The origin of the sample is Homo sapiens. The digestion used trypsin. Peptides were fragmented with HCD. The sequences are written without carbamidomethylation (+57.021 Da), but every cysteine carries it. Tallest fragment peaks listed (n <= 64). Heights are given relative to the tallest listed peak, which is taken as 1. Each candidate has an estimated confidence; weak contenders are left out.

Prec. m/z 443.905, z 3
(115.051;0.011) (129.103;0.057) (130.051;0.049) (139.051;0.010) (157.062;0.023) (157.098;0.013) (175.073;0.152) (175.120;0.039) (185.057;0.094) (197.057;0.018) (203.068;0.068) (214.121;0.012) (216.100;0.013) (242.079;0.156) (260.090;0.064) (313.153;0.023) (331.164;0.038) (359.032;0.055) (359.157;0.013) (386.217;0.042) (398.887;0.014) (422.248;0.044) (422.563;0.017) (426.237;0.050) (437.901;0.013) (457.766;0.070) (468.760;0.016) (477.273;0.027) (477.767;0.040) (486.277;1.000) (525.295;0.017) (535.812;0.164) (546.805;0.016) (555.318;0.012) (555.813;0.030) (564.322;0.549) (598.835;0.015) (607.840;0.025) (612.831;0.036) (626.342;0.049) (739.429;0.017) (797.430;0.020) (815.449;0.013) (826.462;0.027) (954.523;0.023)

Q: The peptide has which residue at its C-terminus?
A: The residue is arginine (R).

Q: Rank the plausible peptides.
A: DSGVGASLTRPNR
Probability correct: 99%

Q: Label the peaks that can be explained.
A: {"y1": 175.120, "y3": 386.217, "y7^2+": 422.248, "y8^2+": 457.766, "y9^2+": 486.277, "y10^2+": 535.812, "y11^2+": 564.322, "y12^2+": 607.840, "b2": 203.068, "b3": 260.090, "b4": 359.157, "y4-17": 525.295, "y5-17": 626.342, "y6-17": 739.429, "y7-17": 826.462, "y9-17": 954.523, "y9-18^2+": 477.273, "y9-17^2+": 477.767, "y11-18^2+": 555.318, "y11-17^2+": 555.813, "y12-18^2+": 598.835, "b2-18": 185.057, "b3-18": 242.079, "a2": 175.073, "a4": 331.164, "parent-18^3+": 437.901, "int. GV-28": 129.103, "int. GV": 157.098, "int. GVG": 214.121, "int. GAS": 216.100}

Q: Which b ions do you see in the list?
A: b2, b3 and b4.

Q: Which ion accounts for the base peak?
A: The peak at m/z 486.277 is y9^2+: the last 9 residues (GASLTRPNR), charge 2+.

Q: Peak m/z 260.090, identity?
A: You are looking at b3 at m/z 260.090, which corresponds to the first 3 residues (DSG), charge 1+.

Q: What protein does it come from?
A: StAR-related lipid transfer protein 13 (STARD13, Q9Y3M8), residues 571 to 583.